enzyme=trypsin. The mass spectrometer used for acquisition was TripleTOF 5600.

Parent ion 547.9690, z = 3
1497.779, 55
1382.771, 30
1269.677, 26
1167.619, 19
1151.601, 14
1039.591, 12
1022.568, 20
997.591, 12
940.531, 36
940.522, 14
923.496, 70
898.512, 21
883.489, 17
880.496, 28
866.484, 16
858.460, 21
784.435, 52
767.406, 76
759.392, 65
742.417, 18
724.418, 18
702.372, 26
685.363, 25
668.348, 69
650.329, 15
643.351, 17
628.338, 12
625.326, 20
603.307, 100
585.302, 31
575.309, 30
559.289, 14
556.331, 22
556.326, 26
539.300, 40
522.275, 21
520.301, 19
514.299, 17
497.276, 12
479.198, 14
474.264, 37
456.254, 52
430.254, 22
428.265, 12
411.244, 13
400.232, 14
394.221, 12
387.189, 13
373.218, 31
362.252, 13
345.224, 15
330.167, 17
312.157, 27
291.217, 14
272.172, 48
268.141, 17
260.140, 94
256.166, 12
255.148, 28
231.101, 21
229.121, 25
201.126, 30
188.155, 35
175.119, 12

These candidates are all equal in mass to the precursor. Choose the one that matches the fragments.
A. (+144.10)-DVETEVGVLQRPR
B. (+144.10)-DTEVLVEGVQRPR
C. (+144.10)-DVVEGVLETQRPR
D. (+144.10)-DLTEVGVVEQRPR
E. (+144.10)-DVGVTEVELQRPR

It is D, (+144.10)-DLTEVGVVEQRPR. The number of matched b and y ions is 6 for A, 8 for B, 6 for C, 18 for D and 6 for E.

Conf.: 0.99
Peaks accounted for:
175.119: y1
255.148: y2-NH3
256.166: int(VGV)
260.140: b1
272.172: y2
345.224: a2
373.218: b2
411.244: y3-NH3
428.265: y3
456.254: b3-H2O
474.264: b3
520.301: y9++
539.300: y4-NH3
556.331: y4
575.309: a4
585.302: b4-H2O
603.307: b4
668.348: y5-NH3
685.363: y5
702.372: b5
759.392: b6
767.406: y6-NH3
784.435: y6
858.460: b7
866.484: y7-NH3
883.489: y7
923.496: y8-NH3
940.531: y8
1022.568: y9-NH3
1039.591: y9
1151.601: y10-NH3
1269.677: y11
1382.771: y12